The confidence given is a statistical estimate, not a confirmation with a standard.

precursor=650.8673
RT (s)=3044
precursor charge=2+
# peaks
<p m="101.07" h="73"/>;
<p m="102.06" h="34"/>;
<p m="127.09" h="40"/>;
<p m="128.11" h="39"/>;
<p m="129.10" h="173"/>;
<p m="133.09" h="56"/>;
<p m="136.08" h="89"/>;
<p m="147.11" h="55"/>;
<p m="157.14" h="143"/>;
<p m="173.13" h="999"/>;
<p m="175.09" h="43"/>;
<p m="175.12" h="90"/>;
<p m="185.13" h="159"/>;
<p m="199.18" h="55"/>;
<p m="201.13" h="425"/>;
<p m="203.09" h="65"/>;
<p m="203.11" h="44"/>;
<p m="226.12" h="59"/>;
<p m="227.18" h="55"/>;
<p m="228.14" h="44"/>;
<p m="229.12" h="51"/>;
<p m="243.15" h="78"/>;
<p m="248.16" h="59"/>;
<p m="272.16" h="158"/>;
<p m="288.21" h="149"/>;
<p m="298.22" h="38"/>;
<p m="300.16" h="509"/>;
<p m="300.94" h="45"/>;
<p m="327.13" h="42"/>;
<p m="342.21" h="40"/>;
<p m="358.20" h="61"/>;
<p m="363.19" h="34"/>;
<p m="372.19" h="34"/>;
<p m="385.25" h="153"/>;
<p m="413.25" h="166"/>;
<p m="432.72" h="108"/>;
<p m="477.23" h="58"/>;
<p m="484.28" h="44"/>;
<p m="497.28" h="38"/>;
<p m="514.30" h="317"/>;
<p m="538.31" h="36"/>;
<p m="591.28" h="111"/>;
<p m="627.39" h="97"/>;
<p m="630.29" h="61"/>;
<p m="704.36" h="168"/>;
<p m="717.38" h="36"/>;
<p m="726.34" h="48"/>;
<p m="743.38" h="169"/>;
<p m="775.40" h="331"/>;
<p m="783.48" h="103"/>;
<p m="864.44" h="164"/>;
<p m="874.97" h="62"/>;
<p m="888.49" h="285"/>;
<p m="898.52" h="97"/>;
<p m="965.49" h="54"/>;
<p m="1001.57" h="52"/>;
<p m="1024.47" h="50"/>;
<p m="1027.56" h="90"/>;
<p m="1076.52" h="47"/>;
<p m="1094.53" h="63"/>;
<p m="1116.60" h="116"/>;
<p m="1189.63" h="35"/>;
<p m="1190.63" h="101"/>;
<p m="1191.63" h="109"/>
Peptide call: LADILALNNDTK
Probability: 99%
Lower-ranked matches: none in contention
Theoretical neutral mass: 1299.7034 Da
Mass error: +12.8 ppm
Bonds covered: 10 of 11
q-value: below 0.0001
Measured neutral mass: 1299.720 Da
Residues the ladder does not order: L1-A2
Matched peaks:
ion	m/z
y1-H2O	129.10
y1	147.11
a2	157.14
b2	185.13
y2	248.16
a3	272.16
ILA internal	298.22
b3	300.16
DIL internal	342.21
y3	363.19
a4	385.25
b4	413.25
y4	477.23
y5	591.28
y6	704.36
y7	775.40
y8	888.49
y9	1001.57
y10	1116.60

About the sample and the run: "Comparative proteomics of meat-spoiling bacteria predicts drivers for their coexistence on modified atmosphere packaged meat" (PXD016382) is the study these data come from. Recorded for this sample: material: bacterial cells; medium: meat simulation medium; time: exponential growth phase. Digestion enzyme: trypsin. Fragmentation: HCD; instrument: Q Exactive HF-X.